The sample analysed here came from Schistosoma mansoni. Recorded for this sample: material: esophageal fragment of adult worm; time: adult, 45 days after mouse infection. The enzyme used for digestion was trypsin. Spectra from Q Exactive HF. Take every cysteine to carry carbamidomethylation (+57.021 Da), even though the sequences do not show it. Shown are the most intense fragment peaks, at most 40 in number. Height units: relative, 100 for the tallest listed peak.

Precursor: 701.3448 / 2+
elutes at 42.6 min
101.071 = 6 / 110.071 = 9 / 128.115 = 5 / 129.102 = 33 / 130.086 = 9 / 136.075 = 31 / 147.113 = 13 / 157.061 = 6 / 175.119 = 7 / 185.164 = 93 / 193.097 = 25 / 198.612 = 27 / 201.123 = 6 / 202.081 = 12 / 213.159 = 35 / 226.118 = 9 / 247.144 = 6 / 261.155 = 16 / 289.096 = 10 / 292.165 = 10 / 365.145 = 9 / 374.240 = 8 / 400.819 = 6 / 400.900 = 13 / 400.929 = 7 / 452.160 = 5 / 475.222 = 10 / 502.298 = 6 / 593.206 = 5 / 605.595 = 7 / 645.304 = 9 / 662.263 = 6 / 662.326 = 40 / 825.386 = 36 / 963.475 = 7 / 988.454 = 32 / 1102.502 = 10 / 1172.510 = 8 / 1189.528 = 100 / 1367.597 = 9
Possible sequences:
  VLSNYYCQLNK, probability 99%
Elemental formula: C62H96N16O19S; Precursor mass error: -0.6 ppm; Intensity explained: 75%; Bond coverage: 9 of 10; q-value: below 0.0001; Measured neutral mass: 1400.675 Da; Residues the ladder does not order: V1-L2
Assignments:
Imm-Q: 101.071
y1-H2O: 129.102
y1-NH3: 130.086
Imm-Y: 136.075
y1: 147.113
a2: 185.164
internal LS: 201.123
internal SN: 202.081
b2: 213.159
y2: 261.155
internal CQ: 289.096
internal SNY: 365.145
y3: 374.240
internal YCQ: 452.160
y4: 502.298
y5-NH3: 645.304
y5: 662.326
y6: 825.386
y7: 988.454
y8: 1102.502
y9-NH3: 1172.510
y9: 1189.528